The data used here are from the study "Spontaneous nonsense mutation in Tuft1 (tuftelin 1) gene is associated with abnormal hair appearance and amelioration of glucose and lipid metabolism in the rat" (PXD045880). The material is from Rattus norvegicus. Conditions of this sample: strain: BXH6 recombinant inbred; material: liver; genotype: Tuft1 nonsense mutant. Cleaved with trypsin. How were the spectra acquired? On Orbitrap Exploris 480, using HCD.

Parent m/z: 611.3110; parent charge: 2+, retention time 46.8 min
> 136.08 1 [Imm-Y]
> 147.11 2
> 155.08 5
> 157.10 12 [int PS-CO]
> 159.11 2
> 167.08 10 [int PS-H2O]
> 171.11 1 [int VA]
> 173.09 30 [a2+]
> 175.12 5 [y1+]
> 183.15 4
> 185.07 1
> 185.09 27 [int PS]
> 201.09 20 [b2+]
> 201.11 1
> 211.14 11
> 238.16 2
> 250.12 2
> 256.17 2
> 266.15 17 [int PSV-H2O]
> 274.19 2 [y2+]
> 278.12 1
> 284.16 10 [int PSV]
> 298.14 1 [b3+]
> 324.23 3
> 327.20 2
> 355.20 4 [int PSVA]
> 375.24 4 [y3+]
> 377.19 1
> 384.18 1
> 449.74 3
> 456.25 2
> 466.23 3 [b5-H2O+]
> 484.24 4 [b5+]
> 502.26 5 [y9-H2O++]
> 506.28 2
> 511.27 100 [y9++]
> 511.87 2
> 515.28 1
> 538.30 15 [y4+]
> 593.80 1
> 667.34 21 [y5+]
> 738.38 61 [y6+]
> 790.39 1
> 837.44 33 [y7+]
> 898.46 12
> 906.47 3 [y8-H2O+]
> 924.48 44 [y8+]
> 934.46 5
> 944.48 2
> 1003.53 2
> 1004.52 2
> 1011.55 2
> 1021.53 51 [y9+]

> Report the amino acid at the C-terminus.
Arginine, symbol R.

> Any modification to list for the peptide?
None.

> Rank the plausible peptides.
AEPSVAEYTVR
Confidence in the match: confident, 99%